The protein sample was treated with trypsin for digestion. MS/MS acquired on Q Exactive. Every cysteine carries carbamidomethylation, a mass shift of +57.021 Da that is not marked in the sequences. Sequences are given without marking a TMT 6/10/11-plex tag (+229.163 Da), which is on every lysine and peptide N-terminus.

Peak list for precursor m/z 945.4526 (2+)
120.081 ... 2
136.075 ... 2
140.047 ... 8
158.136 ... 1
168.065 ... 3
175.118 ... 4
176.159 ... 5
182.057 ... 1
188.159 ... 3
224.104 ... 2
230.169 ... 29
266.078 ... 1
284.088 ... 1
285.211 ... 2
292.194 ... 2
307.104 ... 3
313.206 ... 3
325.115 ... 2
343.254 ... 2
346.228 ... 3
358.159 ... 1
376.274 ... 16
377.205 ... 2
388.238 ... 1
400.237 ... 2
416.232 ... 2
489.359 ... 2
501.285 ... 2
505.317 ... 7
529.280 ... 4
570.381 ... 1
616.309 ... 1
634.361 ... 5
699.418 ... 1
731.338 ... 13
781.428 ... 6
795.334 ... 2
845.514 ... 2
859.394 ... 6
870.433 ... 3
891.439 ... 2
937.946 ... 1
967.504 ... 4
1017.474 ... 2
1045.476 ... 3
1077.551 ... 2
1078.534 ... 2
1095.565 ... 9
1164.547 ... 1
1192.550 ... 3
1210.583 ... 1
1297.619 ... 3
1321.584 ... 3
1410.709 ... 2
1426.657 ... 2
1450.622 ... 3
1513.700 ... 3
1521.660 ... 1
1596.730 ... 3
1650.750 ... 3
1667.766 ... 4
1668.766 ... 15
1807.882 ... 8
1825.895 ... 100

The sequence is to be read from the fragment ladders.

In neutral form, the 2+ precursor at m/z 945.4526 has a mass of 1888.891 Da.

y ladder (C-terminus first), start = water + proton (19.018):
y1 376.274: +357.256 = K(+229.16)
y2 505.317: +129.043 = E
y3 634.361: +129.044 = E
y4 781.428: +147.067 = F
y5 967.504: +186.076 = W
y6 1095.565: +128.061 = Q
y7 1210.583: +115.018 = D
y8 1297.619: +87.036 = S
y9 1426.657: +129.038 = E
y10 1513.700: +87.043 = S
Beyond the last y ion, up to the whole peptide (MH+): 376.20 = M(+15.99) with the terminal +229.16

b series (read from the N-terminus; start 1.007, a proton):
b1 377.205: +376.198 = M(+15.99) with the terminal +229.16
b ion 795.334: +418.129 = a gap, not read here

The peptide in the match is M(ox)SESDQWFEEK, at 1888.892 Da by calculation.

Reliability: secure, 99%
Peak assignments:
376.274	y1
505.317	y2
634.361	y3
781.428	y4
967.504	y5
1095.565	y6
1210.583	y7
1297.619	y8
1426.657	y9
1513.700	y10
377.205	b1
795.334	b5
1077.551	y6-18
1078.534	y6-17
400.237	b2-64
529.280	b3-64
616.309	b4-64
731.338	b5-64
859.394	b6-64
1045.476	b7-64
1192.550	b8-64
1321.584	b9-64
1450.622	b10-64
120.081	imm. F
230.169	tag ion